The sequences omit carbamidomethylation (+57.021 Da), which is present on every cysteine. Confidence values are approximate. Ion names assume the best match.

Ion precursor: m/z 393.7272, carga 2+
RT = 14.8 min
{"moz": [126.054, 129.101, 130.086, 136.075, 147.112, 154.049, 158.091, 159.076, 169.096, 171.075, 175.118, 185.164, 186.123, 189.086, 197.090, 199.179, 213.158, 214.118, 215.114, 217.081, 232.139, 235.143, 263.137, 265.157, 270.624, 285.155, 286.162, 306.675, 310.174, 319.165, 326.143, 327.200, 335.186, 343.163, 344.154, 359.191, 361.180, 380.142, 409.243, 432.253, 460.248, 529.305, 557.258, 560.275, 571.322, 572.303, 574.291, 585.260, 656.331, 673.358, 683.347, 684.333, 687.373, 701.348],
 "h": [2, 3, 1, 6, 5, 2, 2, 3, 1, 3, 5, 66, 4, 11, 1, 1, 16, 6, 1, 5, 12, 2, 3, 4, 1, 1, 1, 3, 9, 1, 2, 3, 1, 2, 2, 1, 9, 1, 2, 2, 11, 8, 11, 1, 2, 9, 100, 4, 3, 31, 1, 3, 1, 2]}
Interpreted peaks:
175.118 y1+ +R
232.139 y2+ +G
361.180 y3+ +E
460.248 y4+ +V
574.291 y5+ +N
673.358 y6+ +V
213.158 b2+ +IV
327.200 b3+ +N
158.091 y1-NH3+
215.114 y2-NH3+
344.154 y3-NH3+
656.331 y6-NH3+
310.174 b3-NH3+
409.243 b4-NH3+
185.164 a2+
186.123 int. VN-CO
214.118 int. VN
Sequence: IVNVEGR - 99%
Modifications: none; Elemental formula: C33H59N11O11; Error: +0.4 ppm; Matched intensity: 72%; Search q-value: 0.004; Protein match: Structural maintenance of chromosomes protein 4 (smc-4, Q20060); Position in protein: 1428-1434; Measured neutral mass: 785.440 Da

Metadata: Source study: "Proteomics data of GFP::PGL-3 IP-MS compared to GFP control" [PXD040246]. The sample derives from Caenorhabditis elegans. Embryo extracts incubated with GFP-Trap beads, washed, boiled in SDS buffer, SDS-PAGE and in-gel digestion; nanoLC (C18, 73-min gradient) on Orbitrap Exploris 480 with FAIMS Pro (CV -45/-65), DDA, label-free quantification. The sample: material: embryos; treatment: heat stress (26 °C); extract: GFP-Trap immunoprecipitation. Proteolysis: trypsin. Acquisition: HCD on Orbitrap Exploris 480.